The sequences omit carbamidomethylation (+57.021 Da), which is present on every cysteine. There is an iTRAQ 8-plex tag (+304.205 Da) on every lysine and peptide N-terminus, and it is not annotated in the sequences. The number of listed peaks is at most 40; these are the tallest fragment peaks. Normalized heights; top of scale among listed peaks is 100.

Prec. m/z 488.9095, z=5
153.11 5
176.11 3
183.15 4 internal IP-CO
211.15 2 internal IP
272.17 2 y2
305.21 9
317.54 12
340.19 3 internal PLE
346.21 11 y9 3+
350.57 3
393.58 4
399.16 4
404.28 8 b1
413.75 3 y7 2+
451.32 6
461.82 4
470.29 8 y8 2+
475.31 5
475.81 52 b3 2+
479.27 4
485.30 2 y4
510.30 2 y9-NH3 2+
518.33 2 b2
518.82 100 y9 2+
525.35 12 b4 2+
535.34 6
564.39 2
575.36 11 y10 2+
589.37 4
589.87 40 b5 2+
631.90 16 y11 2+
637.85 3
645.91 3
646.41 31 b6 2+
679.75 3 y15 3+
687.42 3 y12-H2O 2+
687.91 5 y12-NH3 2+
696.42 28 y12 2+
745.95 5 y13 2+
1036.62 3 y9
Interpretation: VNKVELIPLEVLGRPR
How sure: confident
Other contenders: none
Molecular formula: C97[13C]14H194N30[15N]2O28 | Calculated mass: 2439.5151 Da | Error: -1.6 ppm | Intensity explained: 82% | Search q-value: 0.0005 | Protein match: magnesium chelatase (CHLH, B5Y3F4)

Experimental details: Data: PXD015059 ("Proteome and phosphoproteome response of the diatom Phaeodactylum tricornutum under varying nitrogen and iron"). Sample species: Phaeodactylum tricornutum. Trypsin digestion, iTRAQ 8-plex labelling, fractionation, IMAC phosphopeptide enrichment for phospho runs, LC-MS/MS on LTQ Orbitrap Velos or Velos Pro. The sample: material: cells. Proteins were proteolysed with trypsin. What were the spectra measured on? LTQ Orbitrap Velos.